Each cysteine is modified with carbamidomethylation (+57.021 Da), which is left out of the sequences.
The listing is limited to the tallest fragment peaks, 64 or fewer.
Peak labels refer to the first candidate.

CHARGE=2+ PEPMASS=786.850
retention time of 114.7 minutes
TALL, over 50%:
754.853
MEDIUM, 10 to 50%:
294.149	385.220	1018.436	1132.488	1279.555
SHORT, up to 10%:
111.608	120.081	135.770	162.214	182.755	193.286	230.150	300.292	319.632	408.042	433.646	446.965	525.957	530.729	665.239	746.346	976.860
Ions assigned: 294.149 y2, 385.220 b3, 1018.436 b9, 1132.488 b10, 1279.555 b11, 230.150 y2-CH4SO, 754.853 precursor-CH4SO^2, 120.081 F immonium
Sequences that fit:
1) RLDENTSSDNFM(+15.99)K, high
Chemical formula: C63H101N19O26S | Intensity explained: 67% | Bonds covered: 4 of 12 | Measured neutral mass: 1571.685 Da | Residues the ladder does not order: R1-D3, E4-D9, M12-K13

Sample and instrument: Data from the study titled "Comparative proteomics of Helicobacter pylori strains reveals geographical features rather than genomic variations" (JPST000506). Recorded for this sample: organism: Helicobacter pylori. Proteins were subjected to digestion with trypsin.